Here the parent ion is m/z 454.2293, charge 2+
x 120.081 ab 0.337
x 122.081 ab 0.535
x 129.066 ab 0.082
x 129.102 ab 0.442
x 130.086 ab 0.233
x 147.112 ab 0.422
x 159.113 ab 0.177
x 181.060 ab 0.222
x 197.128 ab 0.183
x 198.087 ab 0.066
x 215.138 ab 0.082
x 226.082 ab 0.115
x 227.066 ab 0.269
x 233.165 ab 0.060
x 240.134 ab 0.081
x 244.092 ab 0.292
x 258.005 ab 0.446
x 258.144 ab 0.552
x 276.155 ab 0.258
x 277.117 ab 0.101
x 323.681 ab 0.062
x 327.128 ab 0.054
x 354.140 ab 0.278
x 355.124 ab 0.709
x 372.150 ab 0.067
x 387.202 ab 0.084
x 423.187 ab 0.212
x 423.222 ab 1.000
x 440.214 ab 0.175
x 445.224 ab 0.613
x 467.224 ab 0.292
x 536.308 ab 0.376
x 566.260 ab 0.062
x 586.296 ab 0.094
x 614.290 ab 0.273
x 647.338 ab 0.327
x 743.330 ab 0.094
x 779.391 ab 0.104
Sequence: QDQIFEK [confident, 99%]
PTMs: none
Elemental formula: C40H62N10O14
Precursor mass error: -0.7 ppm
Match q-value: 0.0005
Protein: Uncharacterized protein (SS50377_14292, V6LPT6)
Protein's organism: Spironucleus salmonicida
Observed mass: 906.444 Da
Residues the ladder does not order: none
Identified fragments: Imm-F = 120.081, y1-H2O = 129.102, y1-NH3 = 130.086, y1 = 147.112, b2-H2O = 226.082, b2-NH3 = 227.066, b2 = 244.092, y2-H2O = 258.144, y2 = 276.155, FE internal = 277.117, y5-H2O++ = 323.681, b3-H2O = 354.140, b3-NH3 = 355.124, b3 = 372.150, y3 = 423.222, p-H2O++ = 445.224, b4-H2O = 467.224, y4 = 536.308, b5-H2O = 614.290, y5-NH3 = 647.338, b6-H2O = 743.330, y6 = 779.391

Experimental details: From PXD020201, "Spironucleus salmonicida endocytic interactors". Sample: Spironucleus salmonicida. The study looks at the endocytic system of Giardia lamblia and related metamonads, including clathrin heavy chain (CHC) and light chain across lineages. For Spironucleus salmonicida, HA-tagged CHC interactors were identified by native (non-cross-linked) co-immunoprecipitation, with co-IPs from non-transgenic wild-type parasites as controls. Digestion of the proteins employed trypsin. Instrument: Orbitrap Fusion Lumos.